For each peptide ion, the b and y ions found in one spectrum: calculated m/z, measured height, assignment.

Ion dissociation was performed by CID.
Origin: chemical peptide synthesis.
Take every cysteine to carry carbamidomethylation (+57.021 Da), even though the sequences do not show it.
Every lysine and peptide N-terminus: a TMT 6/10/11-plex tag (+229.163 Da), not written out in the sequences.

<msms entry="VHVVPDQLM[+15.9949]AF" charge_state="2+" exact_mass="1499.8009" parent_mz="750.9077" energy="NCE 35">
<x>329.239 384.159 438.761 466.298 497.243 502.790 559.332 565.366 586.792 625.301 632.850 664.434 668.368 837.381 876.514 936.450 1004.573 1035.518 1117.657 1172.577</x>
<height>3 5 1 5 3 10 31 20 2 4 97 100 90 61 14 11 10 1 16 2</height>
<ann>"b1" "y3" "b6++" "b2" "y4" "b7++" "b8++" "b3" "y10++" "y5" "b9++" "b4" "b10++" "y7" "b6" "y8" "b7" "y9" "b8" "y10"</ann>
</msms>

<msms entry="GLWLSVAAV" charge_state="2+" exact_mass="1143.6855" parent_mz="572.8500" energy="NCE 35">
<x>189.123 359.229 699.439 885.540 956.577</x>
<height>25 50 25 100 100</height>
<ann>"y2" "y4" "b4" "b6" "b7"</ann>
</msms>

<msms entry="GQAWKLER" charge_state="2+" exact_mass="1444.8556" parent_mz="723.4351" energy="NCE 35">
<x>415.250 486.287 571.858 636.379 672.367 960.583 1029.625 1031.620 1142.709 1271.751</x>
<height>11 11 22 78 22 11 11 22 11 100</height>
<ann>"b2" "b3" "b6++" "b7++" "b4" "y5" "b5" "y6" "b6" "b7"</ann>
</msms>

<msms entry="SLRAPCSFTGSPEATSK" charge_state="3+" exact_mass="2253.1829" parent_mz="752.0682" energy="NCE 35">
<x>293.697 329.216 376.276 377.742 382.721 430.286 431.248 457.758 463.308 474.764 501.274 564.355 574.808 586.387 625.332 627.332 635.393 653.842 657.424 670.848 697.358 745.885 764.435 799.390 810.406 834.909 845.925 861.488 896.448 912.959 914.508 939.964 948.520 969.501 1001.540 1005.541 1106.589 1148.608 1249.656 1253.657 1306.677 1393.710</x>
<height>2 3 17 8 2 6 29 3 31 8 11 49 12 8 25 12 69 32 14 17 100 54 14 12 85 6 55 89 26 5 6 5 15 5 3 22 12 3 9 5 5 29</height>
<ann>"b3++" "b4++" "y1" "b5++" "y5++" "b2" "y6++" "b6++" "y2" "y7++" "b7++" "y3" "b8++" "b3" "b9++" "y10++" "y4" "b10++" "b4" "y11++" "b11++" "b12++" "y5" "y13++" "b13++" "y14++" "b14++" "y6" "b15++" "y15++" "b6" "b16++" "y7" "y16++" "b7" "y8" "y9" "b8" "b9" "y10" "b10" "b11"</ann>
</msms>

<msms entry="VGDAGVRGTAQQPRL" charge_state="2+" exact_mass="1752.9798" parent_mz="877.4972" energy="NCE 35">
<x>329.239 385.256 386.260 501.287 513.314 572.324 621.344 627.357 629.346 641.373 685.373 712.410 713.381 728.414 733.899 811.950 813.458 870.479 884.515 1241.680 1253.707 1369.739</x>
<height>1 3 2 25 1 2 1 100 4 2 5 2 2 2 1 21 8 5 2 2 12 4</height>
<ann>"b1" "y3" "b2" "b3" "y4" "b4" "b11++" "y12++" "b5" "y5" "b12++" "y6" "y14++" "b6" "b13++" "b14++" "y7" "y8" "b7" "b11" "y12" "b12"</ann>
</msms>

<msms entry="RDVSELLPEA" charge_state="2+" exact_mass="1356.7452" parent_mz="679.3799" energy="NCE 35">
<x>316.150 386.271 408.724 429.234 465.266 501.298 521.808 542.318 570.335 600.367 634.856 687.399 758.393 816.441 857.461 929.525 1042.609</x>
<height>35 1 16 5 25 9 49 5 10 8 66 3 2 10 2 19 100</height>
<ann>"y3" "b1" "b5++" "y4" "b6++" "b2" "b7++" "y5" "b8++" "b3" "b9++" "b4" "y7" "b5" "y8" "b6" "b7"</ann>
</msms>

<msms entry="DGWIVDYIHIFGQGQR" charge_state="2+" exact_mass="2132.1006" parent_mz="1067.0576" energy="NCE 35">
<x>345.197 360.199 402.219 471.749 488.258 528.291 545.279 588.298 664.845 667.336 692.347 701.382 716.870 721.388 773.412 794.922 800.450 805.432 823.432 866.452 887.462 894.963 915.477 942.490 980.002 1055.574 1078.541 1191.625 1218.638 1328.684 1333.665 1432.733 1441.768 1545.817 1588.836 1645.858 1731.897 1773.916 1788.918 1958.996</x>
<height>13 3 7 3 3 4 11 36 6 1 27 37 3 6 7 4 50 17 6 1 46 19 100 56 7 9 19 46 81 14 36 27 11 16 4 10 3 3 10 3</height>
<ann>"b1" "y3" "b2" "y8++" "y4" "y9++" "y5" "b3" "b9++" "y11++" "y6" "b4" "y12++" "b10++" "y13++" "b11++" "b5" "y7" "b12++" "y14++" "b13++" "y15++" "b6" "y8" "b15++" "y9" "b7" "b8" "y10" "b9" "y11" "y12" "b10" "y13" "b11" "b12" "y14" "b13" "y15" "b15"</ann>
</msms>

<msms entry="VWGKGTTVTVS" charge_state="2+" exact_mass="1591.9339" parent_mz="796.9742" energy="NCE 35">
<x>329.239 493.813 506.282 515.318 539.819 544.337 572.339 594.861 607.330 632.859 644.395 664.351 694.919 744.453 929.597 986.619 1021.609 1078.631 1087.666 1188.714 1264.710 1287.782</x>
<height>6 1 2 6 2 9 2 24 1 3 43 6 90 100 4 1 2 5 2 2 9 2</height>
<ann>"b1" "b5++" "y5" "b2" "y9++" "b6++" "b3" "b7++" "y6" "y10++" "b8++" "y7" "b9++" "b10++" "b4" "b5" "y8" "y9" "b6" "b7" "y10" "b8"</ann>
</msms>

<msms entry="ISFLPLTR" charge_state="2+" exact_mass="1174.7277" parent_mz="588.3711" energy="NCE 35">
<x>175.119 276.167 343.254 430.286 486.303 577.355 599.388 690.439 746.456 787.492 833.488 900.576 1001.623</x>
<height>9 2 35 12 20 29 8 100 17 4 99 31 23</height>
<ann>"y1" "y2" "b1" "b2" "y4" "b3" "y5" "b4" "y6" "b5" "y7" "b6" "b7"</ann>
</msms>

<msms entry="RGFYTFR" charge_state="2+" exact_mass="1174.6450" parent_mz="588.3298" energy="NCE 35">
<x>175.119 322.187 367.187 377.216 386.271 423.235 427.740 443.293 501.274 590.361 733.367 753.424 790.388 854.472 1001.541</x>
<height>30 13 1 5 50 8 7 6 62 1 11 8 100 10 77</height>
<ann>"y1" "y2" "y5++" "b4++" "b1" "y3" "b5++" "b2" "b6++" "b3" "y5" "b4" "y6" "b5" "b6"</ann>
</msms>

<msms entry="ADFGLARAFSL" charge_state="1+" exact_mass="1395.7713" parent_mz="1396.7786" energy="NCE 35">
<x>416.234 563.303 620.324 664.378 733.408 804.445 834.483 960.546 981.552 1031.583 1096.579 1178.652 1265.684</x>
<height>1 1 2 1 4 3 2 5 100 1 4 2 5</height>
<ann>"b2" "b3" "b4" "y6" "b5" "b6" "y8" "b7" "y9" "b8" "y10" "b9" "b10"</ann>
</msms>

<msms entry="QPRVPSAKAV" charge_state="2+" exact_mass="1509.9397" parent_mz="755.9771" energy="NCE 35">
<x>358.229 483.290 528.840 546.381 577.366 611.383 617.418 661.919 697.438 704.450 710.451 801.503 894.536 900.572 965.573 1056.673 1153.725</x>
<height>40 1 1 10 53 20 7 100 98 3 14 49 3 24 8 1 36</height>
<ann>"b1" "b7++" "y8++" "y3" "y9++" "b3" "y4" "b8++" "b9++" "y5" "b4" "y6" "b6" "y7" "b7" "y8" "y9"</ann>
</msms>

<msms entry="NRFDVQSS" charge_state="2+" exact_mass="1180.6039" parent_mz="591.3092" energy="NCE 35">
<x>193.082 344.213 381.708 420.209 431.243 495.272 500.314 535.236 538.788 647.383 762.410 838.405 861.478 989.537</x>
<height>1 2 100 1 10 60 3 2 39 1 13 2 6 6</height>
<ann>"y2" "b1" "b4++" "y4" "b5++" "b6++" "b2" "y5" "b7++" "b3" "b4" "y7" "b5" "b6"</ann>
</msms>